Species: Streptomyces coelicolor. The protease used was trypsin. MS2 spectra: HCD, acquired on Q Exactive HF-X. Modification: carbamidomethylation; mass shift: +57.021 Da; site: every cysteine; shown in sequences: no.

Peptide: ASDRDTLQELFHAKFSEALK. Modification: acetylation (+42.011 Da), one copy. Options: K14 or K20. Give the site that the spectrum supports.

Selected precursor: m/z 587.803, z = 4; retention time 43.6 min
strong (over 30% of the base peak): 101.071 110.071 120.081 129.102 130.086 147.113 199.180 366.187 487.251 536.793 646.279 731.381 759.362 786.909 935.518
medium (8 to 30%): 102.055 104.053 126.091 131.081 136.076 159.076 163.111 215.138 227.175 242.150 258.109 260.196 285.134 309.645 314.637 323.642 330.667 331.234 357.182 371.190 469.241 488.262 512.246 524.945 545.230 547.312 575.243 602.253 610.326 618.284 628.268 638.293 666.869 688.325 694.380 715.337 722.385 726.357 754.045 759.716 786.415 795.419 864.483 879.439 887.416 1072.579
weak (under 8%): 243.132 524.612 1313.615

Modification at K14 explains y1 at 147.113, y2 at 260.196 and y6 at 694.380; modification at K20 does not. K14 is the site: ASDRDTLQELFHAK(ac)FSEALK.

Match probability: 0.99
Annotation:
101.071 → Imm-Q
102.055 → Imm-E
110.071 → Imm-H
120.081 → Imm-F
126.091 → Imm-K(ac)-NH3
129.102 → y1-H2O
130.086 → y1-NH3
131.081 → a2
147.113 → y1
159.076 → b2
215.138 → internal TL
242.150 → internal LQ
243.132 → internal EL
258.109 → internal QE
260.196 → y2
285.134 → internal FH
314.637 → b6-H2O^2
323.642 → b6^2
331.234 → y3
371.190 → internal LQE
536.793 → y9^2
545.230 → b5
547.312 → y5
610.326 → y10^2
618.284 → a6
628.268 → b6-H2O
646.279 → b6
666.869 → y11^2
694.380 → y6
722.385 → y12-H2O^2
759.362 → b7
759.716 → y19^3
786.415 → y13-H2O^2
786.909 → y13-NH3^2
795.419 → y13^2
864.483 → y7
887.416 → b8
935.518 → y8
1072.579 → y9